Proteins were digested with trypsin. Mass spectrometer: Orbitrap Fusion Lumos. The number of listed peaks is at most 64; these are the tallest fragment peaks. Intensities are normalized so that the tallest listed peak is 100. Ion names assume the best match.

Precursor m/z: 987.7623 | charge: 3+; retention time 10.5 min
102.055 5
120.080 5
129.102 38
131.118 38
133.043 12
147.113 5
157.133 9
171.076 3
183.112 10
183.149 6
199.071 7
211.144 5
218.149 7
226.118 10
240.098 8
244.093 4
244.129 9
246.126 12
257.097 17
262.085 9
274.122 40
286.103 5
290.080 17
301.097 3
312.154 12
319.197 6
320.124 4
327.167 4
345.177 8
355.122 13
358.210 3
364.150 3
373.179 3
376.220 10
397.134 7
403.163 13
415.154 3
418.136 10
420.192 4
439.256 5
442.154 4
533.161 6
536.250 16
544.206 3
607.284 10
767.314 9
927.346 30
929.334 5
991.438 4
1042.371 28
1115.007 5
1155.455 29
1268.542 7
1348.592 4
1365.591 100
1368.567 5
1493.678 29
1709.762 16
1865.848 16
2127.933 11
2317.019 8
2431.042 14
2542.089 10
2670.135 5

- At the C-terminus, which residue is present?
  Lysine, i.e. K.

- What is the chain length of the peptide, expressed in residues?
  Its length is 26 residues.

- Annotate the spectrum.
  y1 147.11
y2 218.15
y3 319.20
y4 376.22
y5 536.25
y6 607.28
y7 767.31
y8 927.35
y9 1042.37
y10 1155.46
y11 1268.54
y12 1365.59
y13 1493.68
y15 1709.76
y17 1865.85
y19 2127.93
y20(2+) 1115.01
y22 2431.04
b2 274.12
b3 403.16
y1-18 129.10
y4-18 358.21
y23-17 2542.09
y24-18 2670.14
a2 246.13
PI-28 internal 183.15
PI internal 211.14
QD internal 244.09
DK internal 244.13
C(cam)E-28 internal 262.09
C(cam)E internal 290.08
FDG internal 320.12
TDK-18 internal 327.17
TDK internal 345.18
TFD internal 364.15
C(cam)EQ internal 418.14
PILD internal 439.26
C(cam)EQD internal 533.16
immonium E 102.06
immonium F 120.08
immonium C(cam) 133.04

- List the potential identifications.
  LC(cam)EQDSTFDGVTDKPILDC(cam)C(cam)AC(cam)GTAK, 99%

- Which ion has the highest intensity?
  Ion y12 is the peak at m/z 1365.591: the last 12 residues (PILDCCACGTAK), charge 1+.